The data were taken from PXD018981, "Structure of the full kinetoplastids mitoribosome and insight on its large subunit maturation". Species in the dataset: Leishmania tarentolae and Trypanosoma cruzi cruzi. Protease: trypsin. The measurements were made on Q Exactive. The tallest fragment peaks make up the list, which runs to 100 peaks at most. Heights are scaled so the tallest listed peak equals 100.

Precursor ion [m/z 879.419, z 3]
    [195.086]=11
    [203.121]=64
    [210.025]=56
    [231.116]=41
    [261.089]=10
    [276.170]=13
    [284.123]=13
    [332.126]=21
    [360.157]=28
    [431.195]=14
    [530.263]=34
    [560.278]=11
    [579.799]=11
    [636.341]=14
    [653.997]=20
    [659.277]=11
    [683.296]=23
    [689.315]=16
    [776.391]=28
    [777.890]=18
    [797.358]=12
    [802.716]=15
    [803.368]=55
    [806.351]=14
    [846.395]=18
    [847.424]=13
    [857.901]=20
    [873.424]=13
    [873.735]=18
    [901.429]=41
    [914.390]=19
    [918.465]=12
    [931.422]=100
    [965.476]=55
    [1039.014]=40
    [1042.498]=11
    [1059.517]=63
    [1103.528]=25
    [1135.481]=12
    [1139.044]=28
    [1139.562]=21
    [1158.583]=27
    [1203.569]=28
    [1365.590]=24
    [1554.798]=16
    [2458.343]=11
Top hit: VMEAEFKSC(cam)PADLVKQNEANAER
Match confidence: secure
Molecular formula: C110H178N32O39S2
Calculated mass: 2635.2370 Da
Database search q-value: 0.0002
Stretches of unproven order: P10-D12, A19-R23
Fragment assignments: 560.278: y5 | 689.315: y6 | 803.368: y7 | 931.422: y8 | 1059.517: y9 | 530.263: y9++ | 1158.583: y10 | 579.799: y10++ | 636.341: y11++ | 1554.798: y14 | 777.890: y14++ | 857.901: y15++ | 901.429: y16++ | 965.476: y17++ | 1039.014: y18++ | 1103.528: y19++ | 1139.044: y20++ | 1203.569: y21++ | 802.716: y21+++ | 846.395: y22+++ | 231.116: b2 | 360.157: b3 | 431.195: b4 | 1365.590: b12 | 683.296: b12++ | 914.390: y8-NH3 | 1042.498: y9-NH3 | 203.121: a2 | 873.424: p-H2O+++ | 873.735: p-NH3+++ | 261.089: internal ME | 276.170: internal FK | 284.123: internal PAD | 332.126: internal MEA